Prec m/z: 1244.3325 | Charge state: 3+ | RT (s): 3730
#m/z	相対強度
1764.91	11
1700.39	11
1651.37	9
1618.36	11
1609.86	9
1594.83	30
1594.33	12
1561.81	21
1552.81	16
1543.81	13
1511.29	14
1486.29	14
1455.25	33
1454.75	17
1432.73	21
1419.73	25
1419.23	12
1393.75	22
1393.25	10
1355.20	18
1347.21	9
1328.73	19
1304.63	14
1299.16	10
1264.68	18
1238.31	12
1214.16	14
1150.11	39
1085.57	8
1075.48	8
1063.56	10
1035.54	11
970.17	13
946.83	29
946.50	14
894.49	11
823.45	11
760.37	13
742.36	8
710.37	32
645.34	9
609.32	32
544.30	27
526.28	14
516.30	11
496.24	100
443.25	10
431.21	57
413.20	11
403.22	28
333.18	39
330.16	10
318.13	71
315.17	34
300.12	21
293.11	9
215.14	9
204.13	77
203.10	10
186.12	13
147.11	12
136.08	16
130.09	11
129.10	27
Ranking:
#1 TTDLLTDWEKTKPVTGNLRPEEALQALTIYEGK (0.90)
Molecular formula: C166H268N42O55 | Theoretical neutral mass: 3729.9465 Da | Explained intensity: 91% | Backbone bonds with an ion: 21 of 32 | Protein match: Cytoplasmic dynein 1 heavy chain 1 (DYNC1H1, Q14204) | Residues: 1254-1286 | Protein's organism: Homo sapiens | Measured neutral mass: 3729.976 Da
Fragment annotation:
| m/z | ion |
|---|---|
| 496.24 | y4 |
| 204.13 | y2 |
| 318.13 | b3 |
| 431.21 | b4 |
| 333.18 | y3 |
| 1150.11 | y21^2+ |
| 315.17 | y3-18 |
| 1455.25 | b26^2+ isotope |
| 710.37 | y6 |
| 609.32 | y5 |
| 1594.83 | y28^2+ isotope |
| 403.22 | a4 |
| 129.10 | y1-18 |
| 544.30 | b5 |
| 1419.73 | b25^2+ isotope |
| 1393.75 | y25^2+ isotope |
| 1432.73 | b12 |
| 1561.81 | y14 |
| 300.12 | b3-18 |
| 1328.73 | y24^2+ |
| 1355.20 | b24^2+ |
| 1264.68 | y23^2+ |
| 1454.75 | b26^2+ |
| 136.08 | imm Y |
| 1552.81 | b28-18^2+ |
| 1214.16 | y22^2+ |
| 1486.29 | y26^2+ |
| 1304.63 | b11 |
| 1511.29 | b27^2+ |
| 526.28 | b5-18 |
| 186.12 | y2-18 |
| 760.37 | b7 |
| 1543.81 | y27^2+ |
| 1594.33 | y28^2+ |
| 1419.23 | b25^2+ |
| 1238.31 | p-18^3+ |
| 147.11 | y1 |
| 823.45 | y7 |
| 1618.36 | b29^2+ |
| 516.30 | a5 |
| 1764.91 | y31^2+ |
| 413.20 | b4-18 |
| 130.09 | y1-17 |
| 894.49 | y8 |
| 203.10 | b2 |
| 443.25 | int TDLL |
| 1393.25 | y25^2+ |
| 330.16 | int TDL |
| 215.14 | int LT |
| 1609.86 | b29-17^2+ |
| 293.11 | int YE |
| 645.34 | b6 |
| 1075.48 | b9 |
| 742.36 | b7-18 |
| 1085.57 | b19^2+ |

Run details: Species sampled: Homo sapiens. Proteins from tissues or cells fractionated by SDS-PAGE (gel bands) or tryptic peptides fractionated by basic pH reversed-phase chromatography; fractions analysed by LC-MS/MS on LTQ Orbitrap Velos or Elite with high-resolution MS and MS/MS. Sample details: clinical group: histologically normal; time: fetal; material: testis; extract: basic reversed-phase peptide fractionation; method: basic reversed-phase fractionation, LTQ Orbitrap Elite; fraction: 17. The peptides result from digestion with trypsin. Acquired with HCD fragmentation.